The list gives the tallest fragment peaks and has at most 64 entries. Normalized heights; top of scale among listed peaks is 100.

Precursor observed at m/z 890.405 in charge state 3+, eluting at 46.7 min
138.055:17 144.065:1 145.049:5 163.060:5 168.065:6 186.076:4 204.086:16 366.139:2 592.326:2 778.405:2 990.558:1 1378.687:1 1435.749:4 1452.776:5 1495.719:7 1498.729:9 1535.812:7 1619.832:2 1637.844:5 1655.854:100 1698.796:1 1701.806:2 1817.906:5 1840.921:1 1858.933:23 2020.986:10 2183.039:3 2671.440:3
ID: (+304.21)-GTEWLVN(+1216.42)SSR
Chance of being right: 90%
Lower-ranked matches: none found
Modified residues: a TMTpro tag on the N-terminus and an N-glycan of composition HexNAc2Hex5 on N7; Formula: C103[13C]7H178N18[15N]2O55; Calculated monoisotopic mass: 2668.1922 Da; Bonds covered: 3 of 9; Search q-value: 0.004; Protein's organism: Rattus norvegicus; Stretches of unproven order: G1-E3, L5-V6, N7-R10
Peak labels: oxonium HexNAc fragment 138.055 | oxonium HexNAc fragment 144.065 | oxonium HexNAc-2H2O 168.065 | oxonium HexNAc-H2O 186.076 | oxonium HexNAc 204.086 | oxonium HexHexNAc 366.139 | b3 592.326 | b4 778.405 | b6 990.558 | Y0 1452.776 | Y1 1655.854 | Y2 1858.933 | Y3 2020.986 | Y4 2183.039

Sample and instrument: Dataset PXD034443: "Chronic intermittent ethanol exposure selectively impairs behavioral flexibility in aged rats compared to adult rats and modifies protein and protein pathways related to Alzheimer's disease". Biological source: Rattus norvegicus. Sample conditions: material: hippocampus; time: aged (70 weeks old at start); tmt mix: ethanol gavage and water gavage rats; fraction: 24. Cleavage enzyme: trypsin. Spectra were acquired on Q Exactive HF.